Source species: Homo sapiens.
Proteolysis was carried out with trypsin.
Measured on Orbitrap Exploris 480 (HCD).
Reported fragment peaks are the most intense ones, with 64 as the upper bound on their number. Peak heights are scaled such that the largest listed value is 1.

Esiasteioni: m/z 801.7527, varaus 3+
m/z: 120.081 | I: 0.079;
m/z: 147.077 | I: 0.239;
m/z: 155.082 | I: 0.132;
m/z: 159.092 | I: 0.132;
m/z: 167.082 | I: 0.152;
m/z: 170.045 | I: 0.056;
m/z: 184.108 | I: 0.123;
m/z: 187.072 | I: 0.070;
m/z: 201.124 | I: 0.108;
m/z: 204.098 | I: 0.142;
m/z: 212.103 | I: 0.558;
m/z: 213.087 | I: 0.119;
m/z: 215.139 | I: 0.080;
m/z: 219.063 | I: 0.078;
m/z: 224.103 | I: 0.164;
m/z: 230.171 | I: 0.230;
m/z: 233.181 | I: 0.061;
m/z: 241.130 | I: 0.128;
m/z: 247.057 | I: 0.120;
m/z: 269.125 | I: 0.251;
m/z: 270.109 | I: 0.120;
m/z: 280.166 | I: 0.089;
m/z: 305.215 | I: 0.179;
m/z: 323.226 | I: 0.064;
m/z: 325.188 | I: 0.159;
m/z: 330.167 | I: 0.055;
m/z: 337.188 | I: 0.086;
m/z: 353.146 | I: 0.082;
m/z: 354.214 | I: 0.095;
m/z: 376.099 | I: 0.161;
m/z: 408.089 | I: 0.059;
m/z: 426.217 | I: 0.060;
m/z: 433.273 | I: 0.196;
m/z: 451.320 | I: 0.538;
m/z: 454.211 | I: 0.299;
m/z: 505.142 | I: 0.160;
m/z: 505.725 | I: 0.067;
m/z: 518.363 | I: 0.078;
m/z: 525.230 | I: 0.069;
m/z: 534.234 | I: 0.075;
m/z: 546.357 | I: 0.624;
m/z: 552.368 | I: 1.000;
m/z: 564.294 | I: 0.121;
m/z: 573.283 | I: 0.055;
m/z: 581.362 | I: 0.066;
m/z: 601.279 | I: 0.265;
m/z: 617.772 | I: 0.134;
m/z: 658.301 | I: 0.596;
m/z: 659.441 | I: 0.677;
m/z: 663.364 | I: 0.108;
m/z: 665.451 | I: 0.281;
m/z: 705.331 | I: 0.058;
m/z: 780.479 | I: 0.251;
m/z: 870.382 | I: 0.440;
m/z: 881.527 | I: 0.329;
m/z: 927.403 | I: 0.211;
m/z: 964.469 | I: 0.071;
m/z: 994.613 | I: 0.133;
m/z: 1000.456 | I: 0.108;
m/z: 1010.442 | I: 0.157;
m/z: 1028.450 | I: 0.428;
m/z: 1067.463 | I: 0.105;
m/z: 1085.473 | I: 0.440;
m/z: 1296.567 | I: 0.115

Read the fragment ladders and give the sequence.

For precursor m/z 801.7527 and charge 3+: neutral mass 2402.236 Da.

y series, read from the C-terminus, starting from water plus a proton (19.018):
y1 451.320: +432.302 = K(+304.21)
y2 552.368: +101.048 = T
y3 665.451: +113.083 = L/I
y4 780.479: +115.028 = D
y5 881.527: +101.048 = T
y6 994.613: +113.086 = L/I
The gap from the last y ion to the whole peptide (MH+) is 1408.63, which corresponds to an unresolved gap

b series, reading in from the N-terminus, initial value a proton (1.007):
b1 454.211: +453.204 = C(+45.99) with the terminal +304.21
b2 601.279: +147.068 = F
b3 658.301: +57.022 = G
b5 870.382: +212.081 = a gap that fits D + P (order open)
b6 927.403: +57.021 = G
b7 1028.450: +101.047 = T
b8 1085.473: +57.023 = G
b10 1296.567: +211.094 = a gap that fits N + P (order open)

The complement of y 994.613 lies 113.07 from b 1296.567: L/I

From these steps alone: (+304.21)-C(+45.99)FG[212.081 Da]GTG[211.094 Da]LLTDLTK(+304.21). L is written for L/I.

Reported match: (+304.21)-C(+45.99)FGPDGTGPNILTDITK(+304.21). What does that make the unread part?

212.081 Da is PD, whose residues add up to 212.080.
211.094 Da is PN, whose residues add up to 211.096.
The whole peptide comes to 2402.247 Da, against 2402.236 measured.

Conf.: 99%
Ions assigned: 552.368 y2, 658.301 b3, 212.103 PN internal, 451.320 y1, 870.382 b5, 1085.473 b8, 1028.450 b7, 881.527 y5, 454.211 b1, 665.451 y3, 601.279 b2, 780.479 y4, 269.125 GPN internal, 927.403 b6, 305.215 cleaved tag, 325.188 PNI internal, 1010.442 b7-H2O, 994.613 y6, 155.082 GP internal, 184.108 PN-CO internal, 270.109 GPD internal, 213.087 PD internal, 1296.567 b10, 1000.456 a7, 1067.463 b8-H2O, 215.139 LT internal, 120.081 immonium F, 525.230 PDGTGP internal, 426.217 a1, 330.167 LTD internal, 573.283 a2